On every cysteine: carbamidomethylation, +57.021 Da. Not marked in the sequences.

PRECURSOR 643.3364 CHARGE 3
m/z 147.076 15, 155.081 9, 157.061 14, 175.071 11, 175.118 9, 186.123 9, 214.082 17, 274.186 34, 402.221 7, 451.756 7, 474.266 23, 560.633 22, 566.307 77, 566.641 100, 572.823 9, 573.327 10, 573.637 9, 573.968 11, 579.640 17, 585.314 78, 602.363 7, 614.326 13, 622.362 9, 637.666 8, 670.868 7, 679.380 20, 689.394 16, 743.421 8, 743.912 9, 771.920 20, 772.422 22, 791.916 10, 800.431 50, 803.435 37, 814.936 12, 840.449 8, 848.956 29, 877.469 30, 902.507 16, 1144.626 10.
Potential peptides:
1. SSGPGGQNVNKVNSKAEVR: 99%
PTMs: none
Elemental formula: C78H134N28O29
Monoisotopic mass: 1926.9872 Da
Mass error: +0.1 ppm
Intensity explained: 87%
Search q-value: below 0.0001
What each peak is:
  175.118 y1 +R
  274.186 y2 +V
  474.266 y4 +AE
  602.363 y5 +K
  689.394 y6 +S
  803.435 y7 +N
  402.221 y7^2
  902.507 y8 +V
  451.756 y8^2
  572.823 y10^2 +NK
  622.362 y11^2 +V
  679.380 y12^2 +N
  771.920 y14^2 +GQ
  800.431 y15^2 +G
  848.956 y16^2 +P
  566.307 y16^3
  877.469 y17^2 +G
  585.314 y17^3
  614.326 y18^3 +S
  175.071 b2 +SS
  670.868 y12-NH3^2
  791.916 y15-NH3^2
  840.449 y16-NH3^2
  157.061 b2-H2O
  214.082 b3-H2O
  147.076 a2
  637.666 p-NH3^3
  155.081 int(GP)
  566.641 y16^3 M+1
  573.327 y10^2 M+1
  772.422 y14^2 M+1

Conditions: The study's record names Homo sapiens and Mus musculus. The proteins had been digested by trypsin. The mass spectrometer was Q Exactive.